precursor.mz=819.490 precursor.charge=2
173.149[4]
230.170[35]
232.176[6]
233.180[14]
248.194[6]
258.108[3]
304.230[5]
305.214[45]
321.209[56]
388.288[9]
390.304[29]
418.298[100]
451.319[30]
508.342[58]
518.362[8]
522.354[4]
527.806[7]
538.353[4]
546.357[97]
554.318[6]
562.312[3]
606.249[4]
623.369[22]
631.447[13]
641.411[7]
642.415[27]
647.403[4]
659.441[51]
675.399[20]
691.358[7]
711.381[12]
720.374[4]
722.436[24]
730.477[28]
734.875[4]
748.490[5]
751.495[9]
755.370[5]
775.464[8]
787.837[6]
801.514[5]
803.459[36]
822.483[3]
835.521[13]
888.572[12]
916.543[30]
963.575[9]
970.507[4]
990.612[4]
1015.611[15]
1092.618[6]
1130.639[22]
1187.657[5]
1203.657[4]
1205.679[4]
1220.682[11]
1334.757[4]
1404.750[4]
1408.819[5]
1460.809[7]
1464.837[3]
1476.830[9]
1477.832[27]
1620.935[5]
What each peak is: y1 451.319, y2 508.342, y3 623.369, y4 722.436, y5 835.521, y6 963.575, y7 1092.618, y8 1220.682, b1 418.298, b2 546.357, b3 675.399, b4 803.459, b5 916.543, b6 1015.611, b7 1130.639, b8 1187.657, y8-NH3 1203.657, a1 390.304, a2 518.362, a3 647.403, a4 775.464, int QE 258.108, intact tag 305.214
Peptide: [TMTpro]-LQEQIVDGK[TMTpro] [very strong, 99%]
PTMs: a TMTpro tag on the N-terminus and a TMTpro tag on K9
Monoisotopic mass: 1636.9645 Da
Backbone bonds with an ion: 8 of 8
Protein's organism: Mus musculus
Observed mass: 1636.965 Da
Residues whose order the peaks leave open: none

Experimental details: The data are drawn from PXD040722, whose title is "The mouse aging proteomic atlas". The sample was obtained from Mus musculus. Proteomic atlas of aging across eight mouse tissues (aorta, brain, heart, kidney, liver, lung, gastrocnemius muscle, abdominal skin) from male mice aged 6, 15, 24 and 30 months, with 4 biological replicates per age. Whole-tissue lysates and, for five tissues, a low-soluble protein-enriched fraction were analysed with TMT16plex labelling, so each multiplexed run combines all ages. Recorded for this sample: strain: C57BL/6J; genotype: wild type; mixed in run: ages 6, 15, 24 and 30 months. The peptides come from proteins digested with trypsin. The instrument used was Orbitrap Fusion Lumos.